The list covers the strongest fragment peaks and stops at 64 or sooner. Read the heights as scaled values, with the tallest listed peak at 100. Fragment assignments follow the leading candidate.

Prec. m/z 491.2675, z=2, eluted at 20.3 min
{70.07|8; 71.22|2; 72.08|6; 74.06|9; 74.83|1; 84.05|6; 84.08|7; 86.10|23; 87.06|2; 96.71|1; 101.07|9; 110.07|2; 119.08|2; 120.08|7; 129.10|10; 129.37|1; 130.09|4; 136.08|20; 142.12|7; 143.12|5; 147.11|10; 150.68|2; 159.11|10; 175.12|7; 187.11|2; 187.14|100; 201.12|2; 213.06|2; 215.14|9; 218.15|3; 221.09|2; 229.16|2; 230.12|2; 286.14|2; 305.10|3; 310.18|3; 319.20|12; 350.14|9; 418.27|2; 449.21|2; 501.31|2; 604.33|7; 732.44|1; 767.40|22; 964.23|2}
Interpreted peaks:
| m/z | ion |
|---|---|
| 72.08 | imm. V |
| 74.06 | a1 |
| 84.05 | imm. E-H2O |
| 84.08 | imm. K-NH3 |
| 86.10 | imm. L/I |
| 129.10 | y1-H2O |
| 130.09 | y1-NH3 |
| 136.08 | imm. Y |
| 147.11 | y1 |
| 187.14 | a2 |
| 201.12 | y2-NH3 |
| 215.14 | b2 |
| 218.15 | y2 |
| 221.09 | internal YG |
| 286.14 | internal GEV |
| 319.20 | y3 |
| 350.14 | internal YGE |
| 418.27 | y4 |
| 449.21 | internal YGEV |
| 604.33 | y6 |
| 767.40 | y7 |
Matches:
1. TIYGEVTAK (prob. 99%)
Theoretical neutral mass: 980.5179 Da | Precursor error: +2.6 ppm | Intensity explained: 76% | Bonds covered: 6 of 8 | Protein: Small ribosomal subunit protein uS5m (SMACR_02484, A0A8S8ZKR6) | Residues: 381-389 | Protein's organism: Sordaria macrospora

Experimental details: Organism of origin: Sordaria macrospora. The sample: genotype: wild type; medium: SWG medium. Proteolysis: trypsin. The mass spectrometer used was Q Exactive HF, with HCD as the fragmentation method.